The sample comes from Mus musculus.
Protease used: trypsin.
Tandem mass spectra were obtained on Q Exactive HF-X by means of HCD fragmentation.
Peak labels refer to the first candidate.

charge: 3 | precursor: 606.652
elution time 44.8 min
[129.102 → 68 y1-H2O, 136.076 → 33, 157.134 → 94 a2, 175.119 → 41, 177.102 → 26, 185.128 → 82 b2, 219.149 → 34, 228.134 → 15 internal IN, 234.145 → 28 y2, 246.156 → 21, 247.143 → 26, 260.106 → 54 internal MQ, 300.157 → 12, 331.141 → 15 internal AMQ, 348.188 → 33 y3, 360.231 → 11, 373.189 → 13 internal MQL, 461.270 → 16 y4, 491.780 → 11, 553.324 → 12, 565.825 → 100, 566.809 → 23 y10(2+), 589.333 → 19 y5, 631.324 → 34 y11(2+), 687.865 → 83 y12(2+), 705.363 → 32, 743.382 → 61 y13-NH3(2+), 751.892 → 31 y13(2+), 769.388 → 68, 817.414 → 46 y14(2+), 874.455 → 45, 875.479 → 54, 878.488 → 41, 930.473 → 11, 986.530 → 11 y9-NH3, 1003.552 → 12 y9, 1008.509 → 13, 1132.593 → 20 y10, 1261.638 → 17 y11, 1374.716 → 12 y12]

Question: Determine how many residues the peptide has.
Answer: Length: 16 residues.

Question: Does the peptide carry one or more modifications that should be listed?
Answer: None.

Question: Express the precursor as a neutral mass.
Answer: 1816.934 Da, where the mass equals 3 times (m/z − 1.00728).

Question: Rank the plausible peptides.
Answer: {"LAMQLEEQASKQINSK": "high"}

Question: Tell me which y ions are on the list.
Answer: y2, y3, y4, y5, y9, y10, y11, y12, y13 and y14.